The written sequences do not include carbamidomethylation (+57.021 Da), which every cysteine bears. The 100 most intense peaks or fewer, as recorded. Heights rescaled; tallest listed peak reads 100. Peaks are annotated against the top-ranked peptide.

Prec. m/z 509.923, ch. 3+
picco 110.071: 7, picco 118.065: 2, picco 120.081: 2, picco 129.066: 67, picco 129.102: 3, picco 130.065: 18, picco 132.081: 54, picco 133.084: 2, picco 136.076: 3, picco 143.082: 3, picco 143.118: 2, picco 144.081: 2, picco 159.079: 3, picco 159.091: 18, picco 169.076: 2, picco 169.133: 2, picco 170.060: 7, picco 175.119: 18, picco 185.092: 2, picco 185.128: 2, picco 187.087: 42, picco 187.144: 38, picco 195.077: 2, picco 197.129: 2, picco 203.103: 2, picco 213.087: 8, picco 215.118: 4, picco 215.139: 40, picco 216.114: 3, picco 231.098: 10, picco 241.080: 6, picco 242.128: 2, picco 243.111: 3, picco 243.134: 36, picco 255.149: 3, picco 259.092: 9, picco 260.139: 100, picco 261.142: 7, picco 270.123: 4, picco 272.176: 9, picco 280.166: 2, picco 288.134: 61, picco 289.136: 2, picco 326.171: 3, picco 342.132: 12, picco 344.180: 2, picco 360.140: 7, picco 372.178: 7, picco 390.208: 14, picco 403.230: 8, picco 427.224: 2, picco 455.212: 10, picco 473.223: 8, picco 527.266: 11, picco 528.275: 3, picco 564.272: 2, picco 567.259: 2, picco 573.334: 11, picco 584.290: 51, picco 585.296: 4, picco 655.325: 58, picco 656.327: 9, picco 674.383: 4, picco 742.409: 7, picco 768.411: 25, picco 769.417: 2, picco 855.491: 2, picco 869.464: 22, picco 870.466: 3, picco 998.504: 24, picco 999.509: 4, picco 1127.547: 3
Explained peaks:
imm(H)	110.071
internal AG	129.066
imm(W)	159.091
y_1	175.119
internal LA	185.128
internal ET-CO	203.103
internal ET-H2O	213.087
internal ET	231.098
internal EE-H2O	241.080
internal LE	243.134
internal EE	259.092
a_2	260.139
a_2 isotope	261.142
b_2-H2O	270.123
b_2	288.134
b_2 isotope	289.136
internal ETL-H2O	326.171
internal EET-H2O	342.132
internal ETL	344.180
internal EET	360.140
internal LEE	372.178
y_3	390.208
internal LEET	473.223
y_4	527.266
y_4 isotope	528.275
y_10++	564.272
y_5-NH3	567.259
y_5	584.290
y_5 isotope	585.296
y_6	655.325
y_6 isotope	656.327
y_7	768.411
y_7 isotope	769.417
y_8	869.464
y_8 isotope	870.466
y_9	998.504
y_9 isotope	999.509
y_10	1127.547
First choice: TWLEETLAGHTNR (99%)
Molecular formula: C66H102N20O22
Calculated mass: 1526.7478 Da
Intensity explained: 68%
Further peaks fit a co-eluting peptide: TIIREELTGIVER (3+, m/z 510.29): b_2 215.139, y_3 403.230, y_5 573.334, y_6 674.383, b_6 742.409, b_7 855.491

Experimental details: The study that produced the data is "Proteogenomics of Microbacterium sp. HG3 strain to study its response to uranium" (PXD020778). Taxonomy: Microbacterium sp. Conditions of this sample: strain: HG3. Proteins were cut into peptides with trypsin. The mass spectrometer was Q Exactive HF.